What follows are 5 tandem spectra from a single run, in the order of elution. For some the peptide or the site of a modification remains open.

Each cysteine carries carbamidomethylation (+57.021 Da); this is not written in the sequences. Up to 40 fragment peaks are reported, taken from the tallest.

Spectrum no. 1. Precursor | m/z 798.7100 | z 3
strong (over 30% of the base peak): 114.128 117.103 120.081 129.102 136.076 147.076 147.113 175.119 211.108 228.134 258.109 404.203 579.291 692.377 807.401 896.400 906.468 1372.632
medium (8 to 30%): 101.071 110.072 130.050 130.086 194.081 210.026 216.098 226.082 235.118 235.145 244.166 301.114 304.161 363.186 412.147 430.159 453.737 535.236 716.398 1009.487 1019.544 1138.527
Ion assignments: 147.113 [y1]; 363.186 [y3]; 535.236 [y5]; 896.400 [y8]; 1009.487 [y9]; 1138.527 [y10]; 1372.632 [y12]; 228.134 [b2]; 129.102 [y1-H2O]; 130.086 [y1-NH3]; 211.108 [b2-NH3]; 101.071 [immonium Q]; 110.072 [immonium H]; 120.081 [immonium F]; 136.076 [immonium Y]
Matches: {"VQSSGSFIN[Deamidated]TPHELPTYGDSEK": 0.75, "VQSSGSFINTPHELPTYGDSEK at M+1": 0.15}
From protein: Dynein axonemal heavy chain 6 (DNAH6, Q9C0G6)

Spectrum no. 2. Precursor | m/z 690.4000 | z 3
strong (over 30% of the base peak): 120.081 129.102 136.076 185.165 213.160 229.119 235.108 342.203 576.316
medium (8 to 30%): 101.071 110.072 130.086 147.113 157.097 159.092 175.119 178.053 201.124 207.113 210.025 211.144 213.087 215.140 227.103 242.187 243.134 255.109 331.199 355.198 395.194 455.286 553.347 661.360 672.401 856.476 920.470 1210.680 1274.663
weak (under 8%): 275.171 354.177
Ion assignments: 147.113 [y1]; 395.194 [y3]; 920.470 [y8]; 1274.663 [y11]; 213.160 [b2]; 129.102 [y1-H2O]; 130.086 [y1-NH3]; 331.199 [y3-CH4SO]; 856.476 [y8-CH4SO]; 672.401 [b12-H2O++]; 185.165 [a2]; 342.203 [IVE internal]; 355.198 [KPE internal]; 455.286 [IVEI internal]
Matches: {"VIVEILKPEKPDLSITM[Oxidation]K": 0.90}
PTMs: oxidation on M17 | Chemical formula: C94H165N21O28S | Matched intensity: 46% | Cleavages seen: 5 of 17 | From protein: Hydrocephalus-inducing protein homolog (HYDIN, Q4G0P3)

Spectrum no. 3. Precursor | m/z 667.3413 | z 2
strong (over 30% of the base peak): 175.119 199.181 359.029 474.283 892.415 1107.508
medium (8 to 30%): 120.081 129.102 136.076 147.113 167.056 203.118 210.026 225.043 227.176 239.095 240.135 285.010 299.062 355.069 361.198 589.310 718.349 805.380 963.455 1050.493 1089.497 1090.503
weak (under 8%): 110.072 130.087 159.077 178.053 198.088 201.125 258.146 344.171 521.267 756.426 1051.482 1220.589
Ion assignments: 175.119 [y1]; 361.198 [y2]; 474.283 [y3]; 589.310 [y4]; 718.349 [y5]; 805.380 [y6]; 892.415 [y7]; 963.455 [y8]; 1050.493 [y9]; 1107.508 [y10]; 1220.589 [y11]; 227.176 [b2]; 344.171 [y2-NH3]; 1089.497 [y10-H2O]; 199.181 [a2]; 159.077 [SA internal]; 240.135 [LGS-H2O internal]; 258.146 [LGS internal]; 1090.503 [y10-H2O 13C]
Matches: {"LLGSASSEDIWR": 0.99}
PTMs: none | Chemical formula: C58H92N16O20 | Matched intensity: 62% | Cleavages seen: 11 of 11 | From protein: EF-hand calcium-binding domain-containing protein 6 (EFCAB6, Q5THR3)

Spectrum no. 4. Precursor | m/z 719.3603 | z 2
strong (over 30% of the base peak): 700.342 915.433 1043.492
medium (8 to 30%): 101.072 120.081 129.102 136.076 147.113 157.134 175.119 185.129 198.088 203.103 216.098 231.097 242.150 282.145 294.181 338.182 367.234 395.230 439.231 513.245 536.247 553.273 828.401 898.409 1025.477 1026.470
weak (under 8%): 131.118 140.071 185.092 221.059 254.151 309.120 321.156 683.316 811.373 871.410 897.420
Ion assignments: 175.119 [y1]; 338.182 [y2]; 439.231 [y3]; 553.273 [y4]; 700.342 [y5]; 828.401 [y6]; 915.433 [y7]; 1043.492 [y8]; 282.145 [b3]; 395.230 [b4]; 321.156 [y2-NH3]; 536.247 [y4-NH3]; 683.316 [y5-NH3]; 811.373 [y6-NH3]; 897.420 [y7-H2O]; 898.409 [y7-NH3]; 1025.477 [y8-H2O]; 1026.470 [y8-NH3]; 513.245 [y8-H2O++]; 254.151 [a3]; 367.234 [a4]; 157.134 [AL-CO internal]; 185.129 [AL internal]; 198.088 [QS-H2O internal]; 216.098 [QS internal]; 242.150 [LQ internal]; 101.072 [immonium Q]; 120.081 [immonium F]; 136.076 [immonium Y]
Matches: {"[Gln->pyro-Glu]-QVALQSQFNTYR": 0.99}
PTMs: cyclisation to pyroglutamate on the N-terminus | Chemical formula: C64H96N18O20 | Matched intensity: 84% | Cleavages seen: 9 of 11 | From protein: Coiled-coil domain-containing protein 40 (CCDC40, Q4G0X9)

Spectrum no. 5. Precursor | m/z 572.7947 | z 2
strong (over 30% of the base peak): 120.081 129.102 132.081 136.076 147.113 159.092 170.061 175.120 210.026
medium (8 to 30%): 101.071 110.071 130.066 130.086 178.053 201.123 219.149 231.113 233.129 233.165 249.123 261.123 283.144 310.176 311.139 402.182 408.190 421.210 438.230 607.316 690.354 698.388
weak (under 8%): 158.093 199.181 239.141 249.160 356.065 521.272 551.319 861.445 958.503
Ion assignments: 147.113 [y1]; 310.176 [y2]; 438.230 [y3]; 551.319 [y4]; 698.388 [y5]; 861.445 [y6]; 958.503 [y7]; 129.102 [y1-H2O]; 130.086 [y1-NH3]; 421.210 [y3-NH3]; 233.129 [PY-CO internal]; 261.123 [PY internal]; 283.144 [YF-CO internal]; 311.139 [YF internal]; 408.190 [PYF internal]; 101.071 [immonium Q]; 120.081 [immonium F]; 136.076 [immonium Y]; 159.092 [immonium W]
Matches: {"WPYFIQYK": 0.99}
PTMs: none | Chemical formula: C60H77N11O12 | Matched intensity: 58% | Cleavages seen: 7 of 7 | From protein: Fer-1-like protein 5 (FER1L5, A0AVI2)

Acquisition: This sample is of Homo sapiens origin. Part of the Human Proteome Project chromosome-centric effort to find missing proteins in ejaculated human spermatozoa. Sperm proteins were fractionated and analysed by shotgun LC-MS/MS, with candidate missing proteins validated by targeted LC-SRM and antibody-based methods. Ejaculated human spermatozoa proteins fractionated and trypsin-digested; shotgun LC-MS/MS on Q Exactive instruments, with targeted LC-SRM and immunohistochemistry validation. Sample details: material: ejaculated spermatozoa. Proteins were cut into peptides with trypsin. Ion dissociation was performed by HCD.